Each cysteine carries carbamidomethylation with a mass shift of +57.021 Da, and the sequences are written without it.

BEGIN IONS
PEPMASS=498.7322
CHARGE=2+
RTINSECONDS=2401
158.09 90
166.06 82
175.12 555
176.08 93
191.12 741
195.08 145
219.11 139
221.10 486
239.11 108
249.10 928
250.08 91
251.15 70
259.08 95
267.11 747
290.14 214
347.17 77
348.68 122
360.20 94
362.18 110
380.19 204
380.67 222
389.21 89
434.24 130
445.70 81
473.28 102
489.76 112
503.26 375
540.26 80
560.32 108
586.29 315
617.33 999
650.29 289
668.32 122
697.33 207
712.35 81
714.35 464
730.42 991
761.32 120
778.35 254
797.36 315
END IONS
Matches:
1) AFQM(ox)NVDR (99%)
PTMs: oxidation on M4; Intensity explained: 37%; Protein match: Aconitate hydratase (acnA, Q5LR20); Protein positions: 147-154; Precursor neutral mass: 995.450 Da; Residues the ladder does not order: A1-F2
Fragment assignments: y1-NH3 (158.09), y1 (175.12), a2 (191.12), b2 (219.11), y2 (290.14), b3 (347.17), y6-H2O 2+ (380.67), y3 (389.21), y4 (503.26), y5-CH4SO (586.29), y5 (650.29), y6-CH4SO (714.35), y6-NH3 (761.32), y6 (778.35)
Looks chimeric with: EHLGSIANR, charge 2, m/z 498.76; its peaks: b2 (267.11), y3 (360.20), b3 (380.19), y4 (473.28), y5 (560.32), y6 (617.33), y7 (730.42)

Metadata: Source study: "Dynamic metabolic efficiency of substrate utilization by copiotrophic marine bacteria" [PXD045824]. Species in the dataset: Alteromonas macleodii and Ruegeria pomeroyi DSS-3. The sample: strain: DSS-3; material: cells; medium: acetate. Protease for the digest: trypsin. Data acquired on Orbitrap Fusion.